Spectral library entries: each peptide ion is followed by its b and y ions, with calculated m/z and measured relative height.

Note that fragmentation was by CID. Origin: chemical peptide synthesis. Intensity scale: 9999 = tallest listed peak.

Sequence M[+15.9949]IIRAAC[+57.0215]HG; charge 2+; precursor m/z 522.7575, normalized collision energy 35
213.098 (1833) = y2 | 261.127 (500) = b2 | 301.178 (167) = b5^2 |
336.156 (167) = y6^2 | 336.697 (333) = b6^2 | 373.129 (1500) = y3 |
374.211 (1000) = b3 | 392.698 (666) = y7^2 | 416.712 (1500) = b7^2 |
444.166 (833) = y4 | 449.240 (500) = y8^2 | 485.241 (9999) = b8^2 |
515.203 (1000) = y5 | 530.312 (167) = b4 | 601.349 (1000) = b5 |
671.304 (1333) = y6 | 672.386 (2333) = b6 | 784.388 (1333) = y7 |
832.417 (5668) = b7

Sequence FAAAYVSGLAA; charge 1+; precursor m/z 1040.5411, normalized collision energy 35
517.298 (200) = y6 | 524.250 (100) = b5 | 623.319 (900) = b6 |
680.361 (200) = y7 | 710.351 (400) = b7 | 767.372 (700) = b8 |
880.456 (8197) = b9 | 951.493 (9999) = b10

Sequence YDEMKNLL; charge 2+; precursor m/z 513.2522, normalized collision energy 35
245.186 (1200) = y2 | 279.098 (6801) = b2 | 359.229 (300) = y3 |
374.207 (300) = y6^2 | 391.163 (500) = b6^2 | 408.140 (3200) = b3 |
447.705 (5000) = b7^2 | 487.324 (3501) = y4 | 539.181 (1999) = b4 |
618.364 (4099) = y5 | 667.276 (900) = b5 | 747.407 (9999) = y6 |
781.319 (2400) = b6 | 862.434 (1700) = y7 | 894.403 (9799) = b7

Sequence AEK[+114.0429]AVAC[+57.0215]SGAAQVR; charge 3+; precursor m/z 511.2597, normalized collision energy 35
175.119 (600) = y1 | 201.087 (1000) = b2 | 201.627 (200) = y3^2 |
237.145 (200) = y4^2 | 272.664 (500) = y5^2 | 274.187 (2099) = y2 |
301.174 (700) = y6^2 | 342.687 (1300) = b6^2 | 344.690 (3701) = y7^2 |
402.246 (4599) = y3 | 422.703 (4199) = b7^2 | 424.706 (7402) = y8^2 |
443.225 (1999) = b3 | 460.224 (7402) = y9^2 | 466.219 (3401) = b8^2 |
473.283 (9999) = y4 | 494.729 (3701) = b9^2 | 530.248 (4499) = b10^2 |
544.320 (4899) = y5 | 545.277 (2600) = y11^2 | 565.767 (2700) = b11^2 |
601.342 (7402) = y6 | 613.330 (5097) = b5 | 629.796 (2900) = b12^2 |
666.346 (7597) = y12^2 | 679.330 (2099) = b13^2 | 684.367 (3601) = b6 |
688.374 (7597) = y7 | 730.867 (300) = y13^2 | 844.398 (1800) = b7 |
848.404 (400) = y8 | 931.430 (400) = b8 | 988.452 (300) = b9 |
1059.489 (200) = b10

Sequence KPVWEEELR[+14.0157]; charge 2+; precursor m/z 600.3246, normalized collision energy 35
189.135 (400) = y1 | 226.155 (1200) = b2 | 302.219 (6000) = y2 |
325.223 (800) = b3 | 431.261 (900) = y3 | 438.217 (200) = y6^2 |
487.751 (200) = y7^2 | 511.303 (1000) = b4 | 536.277 (6401) = y8^2 |
560.304 (1600) = y4 | 640.345 (800) = b5 | 689.346 (2600) = y5 |
769.388 (700) = b6 | 875.426 (9999) = y6 | 898.430 (6801) = b7 |
974.494 (4899) = y7 | 1011.515 (900) = b8 | 1071.547 (7597) = y8

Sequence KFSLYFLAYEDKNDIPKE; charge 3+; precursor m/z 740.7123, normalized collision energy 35
276.171 (600) = b2 | 358.185 (100) = y6^2 | 373.208 (3401) = y3 |
422.232 (400) = y7^2 | 476.287 (300) = b4 | 479.746 (400) = y8^2 |
485.773 (200) = b8^2 | 486.292 (1300) = y4 | 544.267 (200) = y9^2 |
567.305 (200) = b9^2 | 601.319 (400) = y5 | 625.799 (300) = y10^2 |
631.826 (300) = b10^2 | 639.350 (400) = b5 | 661.317 (500) = y11^2 |
689.340 (200) = b11^2 | 715.362 (1000) = y6 | 717.859 (400) = y12^2 |
753.387 (100) = b12^2 | 786.419 (600) = b6 | 791.393 (400) = y13^2 |
810.409 (400) = b13^2 | 843.457 (400) = y7 | 867.922 (4599) = b14^2 |
872.925 (1300) = y14^2 | 899.503 (900) = b7 | 924.464 (6899) = b15^2 |
929.467 (600) = y15^2 | 958.484 (600) = y8 | 970.540 (1500) = b8 |
972.983 (5497) = y16^2 | 1037.038 (700) = b17^2 | 1046.517 (9999) = y17^2 |
1087.527 (600) = y9 | 1133.603 (700) = b9 | 1250.590 (400) = y10 |
1262.646 (300) = b10 | 1321.627 (100) = y11 | 1377.672 (400) = b11

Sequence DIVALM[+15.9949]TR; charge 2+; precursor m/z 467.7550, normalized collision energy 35
175.119 (700) = y1 | 229.118 (5800) = b2 | 268.647 (900) = y4^2 |
276.167 (1300) = y2 | 304.165 (200) = y5^2 | 328.187 (4599) = b3 |
353.699 (7597) = y6^2 | 399.224 (2800) = b4 | 410.241 (300) = y7^2 |
423.202 (2700) = y3 | 512.308 (1600) = b5 | 536.286 (4699) = y4 |
607.323 (8998) = y5 | 659.343 (1000) = b6 | 706.392 (9999) = y6 |
760.391 (400) = b7

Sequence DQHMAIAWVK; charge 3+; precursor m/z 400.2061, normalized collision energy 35
147.113 (200) = y1 | 216.634 (300) = y3^2 | 244.093 (300) = b2 |
246.181 (500) = y2 | 252.152 (1700) = y4^2 | 256.600 (200) = b4^2 |
292.118 (1600) = b5^2 | 308.694 (2400) = y5^2 | 344.213 (200) = y6^2 |
348.660 (1400) = b6^2 | 381.152 (800) = b3 | 384.179 (1300) = b7^2 |
409.733 (200) = y7^2 | 432.261 (3200) = y3 | 477.219 (200) = b8^2 |
478.263 (1800) = y8^2 | 503.298 (9999) = y4 | 512.192 (500) = b4 |
542.292 (200) = y9^2 | 583.229 (4299) = b5 | 616.382 (3000) = y5 |
687.419 (600) = y6 | 696.313 (800) = b6 | 767.350 (100) = b7

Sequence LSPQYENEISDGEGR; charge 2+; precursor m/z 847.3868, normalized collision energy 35
418.204 (300) = y4 | 533.231 (200) = y5 | 620.263 (800) = y6 |
718.341 (300) = b6 | 733.348 (400) = y7 | 747.329 (9999) = y13^2 |
790.845 (500) = y14^2 | 862.390 (100) = y8 | 976.433 (400) = y9 |
1074.510 (200) = b9 | 1105.476 (300) = y10 | 1268.539 (400) = y11 |
1276.569 (100) = b11

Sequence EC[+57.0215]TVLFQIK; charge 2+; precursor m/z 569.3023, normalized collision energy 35
260.197 (700) = y2 | 290.081 (500) = b2 | 374.242 (100) = y6^2 |
388.255 (3798) = y3 | 391.128 (200) = b3 | 424.766 (200) = y7^2 |
490.197 (400) = b4 | 504.781 (200) = y8^2 | 535.324 (8300) = y4 |
603.281 (400) = b5 | 648.408 (9999) = y5 | 747.476 (1300) = y6 |
750.349 (300) = b6 | 848.524 (2300) = y7 | 991.492 (300) = b8

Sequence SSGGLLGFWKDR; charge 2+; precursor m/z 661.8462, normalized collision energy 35
289.114 (400) = b4 | 290.146 (600) = y2 | 402.198 (1100) = b5 |
404.709 (400) = y6^2 | 418.241 (900) = y3 | 461.251 (1000) = y7^2 |
515.282 (800) = b6 | 517.793 (700) = y8^2 | 546.303 (1000) = y9^2 |
572.304 (200) = b7 | 574.790 (3899) = b11^2 | 604.320 (2900) = y4 |
618.330 (1100) = y11^2 | 719.372 (400) = b8 | 751.389 (1800) = y5 |
808.410 (9999) = y6 | 905.452 (300) = b9 | 921.494 (4899) = y7 |
1033.547 (200) = b10 | 1034.578 (500) = y8 | 1091.600 (200) = y9 |
1148.621 (3100) = y10

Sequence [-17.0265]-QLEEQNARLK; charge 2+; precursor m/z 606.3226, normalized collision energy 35
225.123 (2400) = b2 | 260.197 (2600) = y2 | 354.166 (4299) = b3 |
365.222 (2700) = y6^2 | 416.298 (6098) = y3 | 429.743 (8700) = y7^2 |
476.728 (2600) = b8^2 | 483.209 (2500) = b4 | 487.335 (6601) = y4 |
494.265 (4899) = y8^2 | 533.270 (300) = b9^2 | 550.807 (400) = y9^2 |
601.378 (5097) = y5 | 611.267 (400) = b5 | 725.310 (1600) = b6 |
729.437 (9999) = y6 | 796.347 (3100) = b7 | 858.479 (3601) = y7 |
952.448 (8700) = b8 | 987.522 (500) = y8 | 1065.532 (7997) = b9